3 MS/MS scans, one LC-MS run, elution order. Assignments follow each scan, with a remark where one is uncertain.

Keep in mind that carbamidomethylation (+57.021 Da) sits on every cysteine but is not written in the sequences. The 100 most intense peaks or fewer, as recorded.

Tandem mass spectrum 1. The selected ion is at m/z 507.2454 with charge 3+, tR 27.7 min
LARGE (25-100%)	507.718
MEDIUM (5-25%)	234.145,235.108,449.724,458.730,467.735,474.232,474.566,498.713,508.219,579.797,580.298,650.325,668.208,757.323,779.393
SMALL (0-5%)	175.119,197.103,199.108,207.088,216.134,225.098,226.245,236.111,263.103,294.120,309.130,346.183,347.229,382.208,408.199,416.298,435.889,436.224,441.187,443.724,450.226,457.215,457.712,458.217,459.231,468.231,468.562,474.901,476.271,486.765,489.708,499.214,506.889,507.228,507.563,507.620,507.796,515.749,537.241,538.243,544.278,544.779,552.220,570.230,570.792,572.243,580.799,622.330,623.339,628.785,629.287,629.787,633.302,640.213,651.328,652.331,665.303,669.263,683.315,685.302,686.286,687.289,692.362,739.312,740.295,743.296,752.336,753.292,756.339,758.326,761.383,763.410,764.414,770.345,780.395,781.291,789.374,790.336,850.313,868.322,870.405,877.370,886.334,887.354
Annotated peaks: 175.119 is y1+; 346.183 is y3+; 686.286 is y6+; 757.323 is y7+; 870.405 is y8+; 450.226 is y12+++; 309.130 is b3+; 408.199 is b4+; 537.241 is b5+; 650.325 is b6+; 763.410 is b7+; 382.208 is b7++; 457.215 is y4-NH3+; 572.243 is y5-NH3+; 669.263 is y6-NH3+; 739.312 is y7-H2O+; 740.295 is y7-NH3+; 633.302 is b6-NH3+; 622.330 is a6+; 458.217 is y4-NH3+ iso1; 538.243 is b5+ iso1; 651.328 is b6+ iso1; 652.331 is b6+ iso2; 687.289 is y6+ iso1; 758.326 is y7+ iso1; 764.414 is b7+ iso1
Possible peptides:
#1 NGHVEIIAN[-17.0265]DQGNR (70%)

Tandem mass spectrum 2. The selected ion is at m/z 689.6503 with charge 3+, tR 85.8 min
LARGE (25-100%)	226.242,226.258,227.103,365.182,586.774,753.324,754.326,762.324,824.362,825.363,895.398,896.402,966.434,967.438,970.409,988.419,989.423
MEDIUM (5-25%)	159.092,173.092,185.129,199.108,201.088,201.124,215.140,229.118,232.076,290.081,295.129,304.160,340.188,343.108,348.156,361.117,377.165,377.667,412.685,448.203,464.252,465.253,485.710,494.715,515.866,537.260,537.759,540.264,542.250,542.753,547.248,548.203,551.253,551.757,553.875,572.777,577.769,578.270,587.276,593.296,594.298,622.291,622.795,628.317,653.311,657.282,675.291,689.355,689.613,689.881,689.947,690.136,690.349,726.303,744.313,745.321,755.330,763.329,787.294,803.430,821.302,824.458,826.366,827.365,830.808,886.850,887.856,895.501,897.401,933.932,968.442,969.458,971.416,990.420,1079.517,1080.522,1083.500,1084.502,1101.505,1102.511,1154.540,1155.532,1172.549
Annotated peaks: 365.182 is y2+; 464.252 is y3+; 593.296 is y4+; 753.324 is y5+; 377.165 is y5++; 824.362 is y6+; 412.685 is y6++; 895.398 is y7+; 448.203 is y7++; 966.434 is y8+; 1079.517 is y9+; 540.264 is y9++; 653.311 is y11++; 933.932 is y15++; 969.458 is y16++; 201.088 is b2+; 361.117 is b3+; 675.291 is b5+; 762.324 is b6+; 988.419 is b8+; 494.715 is b8++; 1101.505 is b9+; 551.253 is b9++; 1172.549 is b10+; 586.774 is b10++; 622.291 is b11++; 348.156 is y2-NH3+; 343.108 is b3-H2O+; 657.282 is b5-H2O+; 744.313 is b6-H2O+; 970.409 is b8-H2O+; 485.710 is b8-H2O++; 1083.500 is b9-H2O+; 542.250 is b9-H2O++; 1154.540 is b10-H2O+; 577.769 is b10-H2O++; 173.092 is a2+; 185.129 is int. LA; 199.108 is int. PE-CO; 201.124 is int. EV-CO; 227.103 is int. PE; 229.118 is int. EV; 232.076 is int. AC; 290.081 is int. CE; 340.188 is int. PEL; 159.092 is immonium W; 377.667 is y5++ iso1; 465.253 is y3+ iso1; 542.753 is b9-H2O++ iso1; 551.757 is b9++ iso1; 578.270 is b10-H2O++ iso1; 587.276 is b10++ iso1; 594.298 is y4+ iso1; 622.795 is b11++ iso1; 745.321 is b6-H2O+ iso1; 754.326 is y5+ iso1; 755.330 is y5+ iso2; 763.329 is b6+ iso1; 825.363 is y6+ iso1; 826.366 is y6+ iso2; 827.365 is y6+ iso3; 896.402 is y7+ iso1; 897.401 is y7+ iso2; 967.438 is y8+ iso1; 968.442 is y8+ iso2; 971.416 is b8-H2O+ iso1; 989.423 is b8+ iso1; 990.420 is b8+ iso2; 1080.522 is y9+ iso1; 1084.502 is b9-H2O+ iso1; 1102.511 is b9+ iso1
Possible peptides:
#1 EACKWSPELAAACEVW[+31.9898]K (90%)
Modifications: dioxidation on W16 | Elemental formula: C90H135N23O29S2 | Calculated monoisotopic mass: 2065.9237 Da | Intensity explained: 80% | Cleavages seen: 13 of 16 | Protein: Ribulose bisphosphate carboxylase large chain (rbcL, O03042) | Organism: Arabidopsis thaliana | Stretches of unproven order: K4-W5, P7-E8, W16-K17

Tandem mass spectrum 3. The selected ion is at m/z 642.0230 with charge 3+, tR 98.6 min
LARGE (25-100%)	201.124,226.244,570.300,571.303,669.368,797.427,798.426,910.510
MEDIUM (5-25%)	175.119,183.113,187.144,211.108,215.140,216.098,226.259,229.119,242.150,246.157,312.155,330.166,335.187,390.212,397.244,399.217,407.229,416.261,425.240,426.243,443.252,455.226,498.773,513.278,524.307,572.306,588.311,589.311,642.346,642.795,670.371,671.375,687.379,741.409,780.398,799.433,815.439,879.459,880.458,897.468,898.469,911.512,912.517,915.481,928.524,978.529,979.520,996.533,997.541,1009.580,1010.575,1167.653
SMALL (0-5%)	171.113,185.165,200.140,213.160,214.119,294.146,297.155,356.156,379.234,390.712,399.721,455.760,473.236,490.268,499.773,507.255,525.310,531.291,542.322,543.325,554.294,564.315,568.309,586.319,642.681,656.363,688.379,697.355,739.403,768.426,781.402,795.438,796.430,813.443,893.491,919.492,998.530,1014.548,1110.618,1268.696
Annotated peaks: none made
Possible peptides: unidentified

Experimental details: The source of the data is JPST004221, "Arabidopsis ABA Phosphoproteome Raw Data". This one is from Arabidopsis thaliana. The study tracks how the Arabidopsis phosphoproteome responds to abscisic acid over time in shoots and roots. Two-week-old wild-type Col-0 seedlings were treated with 50 µM ABA for 0, 15, 30 and 90 min, with three independent biological replicates per condition. Protein digestion was performed with trypsin. For these measurements the instrument was Q Exactive and fragmentation was done by HCD.